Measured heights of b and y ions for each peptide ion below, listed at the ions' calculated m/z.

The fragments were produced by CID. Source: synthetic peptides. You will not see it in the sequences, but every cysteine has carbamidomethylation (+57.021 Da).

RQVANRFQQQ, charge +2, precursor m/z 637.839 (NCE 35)
564.805 [1000] [b9++]
1118.570 [664] [y9]
500.775 [524] [b8++]
990.512 [425] [y8]
569.315 [259] [b5]
455.272 [247] [b4]
891.443 [234] [y7]
363.212 [194] [b6++]
384.235 [174] [b3]
820.406 [96] [y6]
706.363 [94] [y5]
725.417 [94] [b6]
550.262 [82] [y4]
436.746 [76] [b7++]
285.161 [71] [b5++]
285.167 [71] [b2]
275.135 [69] [y2]
1128.602 [41] [b9]
872.485 [35] [b7]
1000.544 [34] [b8]
410.707 [31] [y6++]
559.789 [28] [y9++]
403.194 [21] [y3]
446.225 [4] [y7++]

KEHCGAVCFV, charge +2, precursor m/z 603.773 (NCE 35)
545.234 [1000] [b9++]
782.361 [481] [b7]
471.700 [388] [b8++]
942.392 [262] [b8]
595.291 [225] [y5]
425.185 [161] [y3]
683.293 [145] [b6]
265.155 [132] [y2]
555.234 [129] [b4]
812.343 [95] [y7]
395.204 [77] [b3]
949.402 [58] [y8]
524.254 [54] [y4]
475.205 [39] [y8++]
1078.444 [29] [y9]
391.684 [28] [b7++]
258.145 [27] [b2]
1089.460 [26] [b9]
652.312 [25] [y6]
612.256 [16] [b5]
342.150 [7] [b6++]
306.632 [4] [b5++]

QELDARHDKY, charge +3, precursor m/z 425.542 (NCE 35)
395.204 [1000] [y6++]
486.219 [96] [b4]
509.259 [79] [y8++]
452.717 [62] [y7++]
547.273 [53] [b9++]
359.685 [39] [y5++]
182.081 [19] [y1]
310.176 [17] [y2]
573.781 [11] [y9++]
483.225 [9] [b8++]
258.108 [8] [b2]
213.105 [4] [y3++]
425.712 [4] [b7++]
557.257 [4] [b5]
357.182 [3] [b6++]
281.635 [3] [y4++]
562.262 [2] [y4]
371.193 [2] [b3]
718.363 [1] [y5]
713.358 [1] [b6]
965.444 [1] [b8]

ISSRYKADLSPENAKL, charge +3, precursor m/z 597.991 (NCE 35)
766.889 [1000] [b14++]
758.404 [873] [y7]
671.372 [618] [y6]
461.243 [458] [b8++]
830.936 [408] [b15++]
561.301 [331] [b10++]
731.370 [260] [b13++]
839.942 [239] [y15++]
517.785 [226] [b9++]
871.488 [187] [y8]
674.349 [167] [b12++]
674.859 [167] [y12++]
921.479 [142] [b8]
735.415 [116] [b6]
403.730 [107] [b7++]
796.426 [93] [y14++]
336.190 [79] [y6++]
260.197 [65] [y2]
445.277 [60] [y4]
574.320 [56] [y5]
752.910 [52] [y13++]
1034.563 [51] [b9]
986.515 [49] [y9]
201.123 [38] [b2]
806.452 [38] [b7]
1121.595 [34] [b10]
607.320 [34] [b5]
368.211 [33] [b6++]
444.257 [32] [b4]
1057.552 [26] [y10]
331.234 [20] [y3]
529.280 [14] [y10++]
379.706 [5] [y7++]
593.327 [4] [y11++]
436.248 [4] [y8++]
304.164 [3] [b5++]
288.155 [3] [b3]
1347.690 [3] [b12]
1218.648 [3] [b11]
1348.711 [2] [y12]
1185.647 [1] [y11]
1532.770 [1] [b14]
223.142 [1] [y4++]

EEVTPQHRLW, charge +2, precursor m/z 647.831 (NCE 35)
836.453 [1000] [y6]
418.730 [429] [y6++]
545.786 [397] [b9++]
469.254 [373] [y7++]
937.500 [224] [y7]
518.788 [209] [y8++]
474.282 [198] [y3]
611.341 [187] [y4]
489.244 [85] [b8++]
583.309 [80] [y9++]
459.209 [73] [b4]
821.379 [70] [b7]
259.092 [69] [b2]
1036.569 [57] [y8]
358.161 [56] [b3]
739.400 [56] [y5]
977.480 [54] [b8]
318.181 [40] [y2]
205.097 [23] [y1]
1090.564 [19] [b9]
684.320 [13] [b6]
370.204 [9] [y5++]
556.261 [8] [b5]
411.193 [5] [b7++]
1165.611 [5] [y9]

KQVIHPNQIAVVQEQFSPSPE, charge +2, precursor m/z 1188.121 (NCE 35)
974.026 [1000] [b17++]
1228.716 [840] [b11]
1114.595 [814] [b20++]
1066.068 [813] [b19++]
1327.784 [766] [b12]
1058.611 [563] [b9]
1769.870 [410] [y16]
606.372 [407] [b5]
1129.648 [397] [b10]
1147.527 [393] [y10]
1048.458 [373] [y9]
1860.013 [347] [b16]
1947.045 [344] [b17]
930.510 [333] [b16++]
1584.886 [320] [b14]
1455.843 [275] [b13]
1022.552 [261] [b18++]
945.526 [234] [b8]
1430.716 [225] [y13]
1712.944 [220] [b15]
516.230 [198] [y5]
1124.074 [193] [y20++]
429.198 [188] [y4]
1906.929 [123] [y17]
1317.632 [115] [y12]
817.468 [111] [b7]
791.357 [107] [y7]
469.313 [105] [b4]
920.400 [78] [y8]
792.946 [57] [b14++]
703.425 [57] [b6]
663.298 [55] [y6]
664.396 [49] [b12++]
728.425 [49] [b13++]
1672.818 [47] [y15]
1558.775 [44] [y14]
953.968 [39] [y17++]
1010.510 [36] [y18++]
1246.595 [35] [y11]
565.327 [17] [b10++]
356.229 [14] [b3]
332.145 [10] [y3]

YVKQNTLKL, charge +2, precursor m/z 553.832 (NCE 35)
844.525 [1000] [y7]
847.467 [921] [b7]
422.766 [876] [y7++]
716.430 [453] [y6]
260.150 [322] [b4++]
260.197 [322] [y2]
488.285 [299] [b8++]
472.300 [295] [y8++]
263.139 [220] [b2]
588.372 [160] [y5]
519.293 [156] [b4]
734.383 [106] [b6]
474.329 [81] [y4]
373.281 [76] [y3]
633.336 [63] [b5]
391.234 [49] [b3]
358.719 [45] [y6++]
943.594 [40] [y8]
975.562 [37] [b8]
367.695 [19] [b6++]
424.237 [18] [b7++]
317.171 [2] [b5++]

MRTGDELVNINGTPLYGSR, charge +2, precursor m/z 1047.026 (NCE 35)
1532.807 [1000] [y14]
561.245 [883] [b5]
1191.612 [275] [y11]
1403.764 [275] [y13]
1016.483 [258] [b9]
964.485 [235] [y9]
692.373 [230] [y6]
690.288 [175] [b6]
1401.679 [167] [b13]
850.442 [157] [y8]
1290.680 [121] [y12]
902.440 [120] [b8]
1077.569 [104] [y10]
1243.610 [97] [b11]
1805.903 [89] [y17]
1129.567 [84] [b10]
803.372 [57] [b7]
1611.816 [55] [b15]
793.420 [54] [y7]
1300.631 [51] [b12]
482.236 [49] [y4]
1918.933 [47] [b18]
1704.855 [37] [y16]
903.455 [36] [y17++]
981.506 [35] [y18++]
1774.879 [32] [b16]
446.218 [21] [b4]
1647.834 [17] [y15]
1831.901 [16] [b17]
1498.732 [16] [b14]
595.320 [14] [y5]
319.172 [13] [y3]
806.412 [13] [b15++]
824.420 [12] [y15++]
389.197 [10] [b3]
916.454 [9] [b17++]
959.970 [9] [b18++]
596.309 [7] [y11++]
701.343 [7] [b13++]
508.745 [4] [b9++]
565.287 [4] [b10++]
702.386 [3] [y13++]
539.288 [1] [y10++]

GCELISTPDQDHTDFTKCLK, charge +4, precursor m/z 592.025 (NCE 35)
535.584 [1000] [y13+++]
802.872 [775] [y13++]
673.667 [479] [y17+++]
896.912 [421] [y15++]
573.270 [353] [b5]
460.186 [248] [b4]
218.059 [150] [b2]
347.102 [146] [b3]
853.396 [121] [y14++]
575.290 [93] [y9++]
953.454 [85] [y16++]
660.302 [59] [b6]
398.723 [47] [y6++]
754.346 [44] [y12++]
598.277 [33] [y15+++]
761.350 [32] [b7]
858.403 [28] [b8]
858.862 [28] [b15++]
464.891 [27] [y11+++]
548.323 [26] [y4]
696.832 [26] [y11++]
727.814 [24] [b13++]
338.176 [21] [y8+++]
702.635 [21] [b18+++]
632.803 [18] [y10++]
503.233 [16] [y12+++]
785.328 [14] [b14++]
796.439 [13] [y6]
456.236 [12] [y7++]
740.330 [11] [b19+++]
649.291 [10] [b17+++]
649.370 [10] [y5]
420.228 [7] [y3]
217.128 [7] [y5+++]
911.466 [7] [y7]
422.205 [6] [y10+++]
304.493 [5] [y7+++]
770.024 [5] [y19+++]
1149.572 [5] [y9]
325.189 [4] [y5++]
677.291 [4] [b12++]
260.197 [4] [y2]
183.446 [3] [y4+++]
973.430 [3] [b9]
973.433 [3] [b17++]
1012.513 [3] [y8]
266.151 [2] [y6+++]
1053.449 [1] [b18++]
1392.658 [1] [y11]
1264.599 [1] [y10]
1101.488 [1] [b10]

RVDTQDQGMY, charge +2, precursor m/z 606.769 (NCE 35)
516.232 [1000] [b9++]
1031.458 [508] [b9]
900.417 [320] [b8]
843.396 [277] [b7]
450.712 [215] [b8++]
498.202 [165] [y4]
182.081 [117] [y1]
715.337 [116] [b6]
370.143 [92] [y3]
600.310 [87] [b5]
313.122 [67] [y2]
371.204 [56] [b3]
472.251 [37] [b4]
842.335 [30] [y7]
741.287 [23] [y6]
957.362 [17] [y8]
256.177 [12] [b2]
613.229 [11] [y5]
422.201 [7] [b7++]
358.172 [4] [b6++]
300.659 [4] [b5++]
1056.430 [1] [y9]

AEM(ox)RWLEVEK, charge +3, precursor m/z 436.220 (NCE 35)
553.787 [1000] [y8++]
618.308 [231] [y9++]
504.223 [224] [b4]
504.266 [224] [y4]
402.197 [118] [b6++]
402.219 [118] [y6++]
201.087 [95] [b2]
345.655 [70] [b5++]
480.269 [70] [y7++]
617.350 [68] [y5]
375.224 [59] [y3]
466.718 [37] [b7++]
803.387 [20] [b6]
803.430 [20] [y6]
580.774 [19] [b9++]
516.253 [19] [b8++]
690.303 [19] [b5]
252.615 [14] [b4++]
252.637 [14] [y4++]
147.113 [13] [y1]
276.155 [11] [y2]
348.122 [8] [b3]
309.179 [7] [y5++]
932.429 [6] [b7]
1031.498 [2] [b8]
188.116 [1] [y3++]

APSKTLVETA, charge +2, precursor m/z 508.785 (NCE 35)
464.261 [1000] [b9++]
826.467 [562] [b8]
697.424 [453] [b7]
473.266 [438] [y9++]
191.103 [231] [y2]
598.356 [182] [b6]
848.472 [148] [y8]
320.145 [136] [y3]
419.214 [112] [y4]
169.097 [53] [b2]
384.224 [47] [b4]
485.272 [40] [b5]
413.737 [38] [b8++]
927.515 [30] [b9]
424.740 [26] [y8++]
532.298 [22] [y5]
256.129 [21] [b3]
633.345 [19] [y6]
761.440 [14] [y7]
243.140 [10] [b5++]
945.525 [9] [y9]
381.224 [8] [y7++]
299.682 [7] [b6++]